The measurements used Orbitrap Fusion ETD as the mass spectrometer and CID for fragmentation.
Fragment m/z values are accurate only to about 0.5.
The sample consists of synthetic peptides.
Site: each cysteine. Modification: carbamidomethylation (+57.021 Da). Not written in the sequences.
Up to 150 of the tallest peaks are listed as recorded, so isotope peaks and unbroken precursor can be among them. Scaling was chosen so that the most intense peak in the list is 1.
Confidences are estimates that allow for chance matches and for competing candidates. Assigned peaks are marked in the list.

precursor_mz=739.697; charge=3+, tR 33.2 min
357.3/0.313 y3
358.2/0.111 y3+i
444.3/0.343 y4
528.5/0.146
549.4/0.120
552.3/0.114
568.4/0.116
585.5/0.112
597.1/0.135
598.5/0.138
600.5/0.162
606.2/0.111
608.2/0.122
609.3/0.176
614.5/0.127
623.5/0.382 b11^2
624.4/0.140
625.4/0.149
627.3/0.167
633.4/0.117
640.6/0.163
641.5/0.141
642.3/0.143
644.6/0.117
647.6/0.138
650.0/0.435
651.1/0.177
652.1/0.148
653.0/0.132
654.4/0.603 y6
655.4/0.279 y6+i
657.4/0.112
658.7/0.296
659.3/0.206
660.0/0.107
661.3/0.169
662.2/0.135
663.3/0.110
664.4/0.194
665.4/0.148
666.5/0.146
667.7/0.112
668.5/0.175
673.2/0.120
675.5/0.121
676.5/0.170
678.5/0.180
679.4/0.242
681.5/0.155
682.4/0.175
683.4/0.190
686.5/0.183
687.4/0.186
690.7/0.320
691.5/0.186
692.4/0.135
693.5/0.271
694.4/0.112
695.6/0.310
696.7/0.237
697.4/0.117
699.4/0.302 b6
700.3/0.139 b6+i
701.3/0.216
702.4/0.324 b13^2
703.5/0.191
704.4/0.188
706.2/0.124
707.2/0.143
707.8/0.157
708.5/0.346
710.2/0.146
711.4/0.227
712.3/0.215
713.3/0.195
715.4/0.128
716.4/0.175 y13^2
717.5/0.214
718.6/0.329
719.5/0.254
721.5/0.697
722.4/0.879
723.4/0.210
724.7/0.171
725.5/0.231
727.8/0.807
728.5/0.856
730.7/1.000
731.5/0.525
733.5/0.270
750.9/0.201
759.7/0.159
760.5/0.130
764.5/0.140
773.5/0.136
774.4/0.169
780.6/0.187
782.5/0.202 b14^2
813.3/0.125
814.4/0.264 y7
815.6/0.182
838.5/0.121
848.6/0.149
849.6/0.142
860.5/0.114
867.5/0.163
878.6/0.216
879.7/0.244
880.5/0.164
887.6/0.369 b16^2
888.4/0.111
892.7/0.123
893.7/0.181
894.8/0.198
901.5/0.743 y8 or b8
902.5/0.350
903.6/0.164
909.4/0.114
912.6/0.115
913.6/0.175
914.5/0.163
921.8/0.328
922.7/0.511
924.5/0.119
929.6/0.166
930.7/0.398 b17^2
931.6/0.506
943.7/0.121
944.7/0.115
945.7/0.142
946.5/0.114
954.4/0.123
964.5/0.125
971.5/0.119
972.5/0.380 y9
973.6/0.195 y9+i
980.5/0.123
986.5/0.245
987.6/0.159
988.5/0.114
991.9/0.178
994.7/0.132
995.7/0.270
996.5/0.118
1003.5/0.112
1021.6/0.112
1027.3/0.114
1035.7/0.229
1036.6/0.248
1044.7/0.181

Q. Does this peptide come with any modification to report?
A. No, there is none to report.

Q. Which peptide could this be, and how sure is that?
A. DEKLNVSDENTASCPLSPIK (0.99)

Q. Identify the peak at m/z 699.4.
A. m/z 699.4 is due to b6, that is, the first 6 residues (DEKLNV), charge 1+.

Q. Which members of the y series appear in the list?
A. y3, y4, y6, y7, y9 and y13.

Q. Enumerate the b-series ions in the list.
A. b6, b11, b13, b14, b16 and b17.